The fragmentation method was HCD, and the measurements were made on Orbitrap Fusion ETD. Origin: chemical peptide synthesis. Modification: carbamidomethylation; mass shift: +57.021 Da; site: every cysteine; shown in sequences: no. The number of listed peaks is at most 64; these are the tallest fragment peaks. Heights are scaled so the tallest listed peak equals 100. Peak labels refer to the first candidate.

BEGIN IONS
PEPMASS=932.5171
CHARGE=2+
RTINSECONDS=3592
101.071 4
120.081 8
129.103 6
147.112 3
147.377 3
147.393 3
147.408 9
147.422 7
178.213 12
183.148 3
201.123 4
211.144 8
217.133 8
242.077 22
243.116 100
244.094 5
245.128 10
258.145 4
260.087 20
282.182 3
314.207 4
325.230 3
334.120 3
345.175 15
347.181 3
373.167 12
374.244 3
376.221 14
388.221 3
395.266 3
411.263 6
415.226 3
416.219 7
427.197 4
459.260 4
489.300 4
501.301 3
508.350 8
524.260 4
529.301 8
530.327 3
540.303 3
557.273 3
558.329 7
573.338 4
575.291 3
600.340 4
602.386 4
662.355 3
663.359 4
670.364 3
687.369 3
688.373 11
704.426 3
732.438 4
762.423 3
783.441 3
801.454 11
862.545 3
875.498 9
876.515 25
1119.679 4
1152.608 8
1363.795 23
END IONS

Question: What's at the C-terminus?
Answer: Lysine, symbol K.

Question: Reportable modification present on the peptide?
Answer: None to report.

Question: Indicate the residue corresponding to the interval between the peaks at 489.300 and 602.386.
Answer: Observed difference: 113.086. Matching residue: leucine or isoleucine (L/I). Residue mass: 113.084.

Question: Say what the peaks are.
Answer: {"imm(Q)": 101.071, "imm(F)": 120.081, "y1-H2O": 129.103, "y1": 147.112, "b3-H2O": 242.077, "y2-NH3": 258.145, "b3": 260.087, "a4": 345.175, "b4": 373.167, "LFL internal": 374.244, "y3": 376.221, "y4": 489.300, "y5": 602.386, "y7": 862.545, "y10": 1119.679, "y12": 1363.795}

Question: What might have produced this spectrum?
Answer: {"DSGLQPFGSLFLLITQK": 0.99}

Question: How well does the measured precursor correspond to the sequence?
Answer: From the calculated m/z, 932.5144, an error of +2.9 ppm follows.

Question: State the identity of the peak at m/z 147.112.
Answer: m/z 147.112 is labelled y1, which refers to the last residue (K), charge 1+.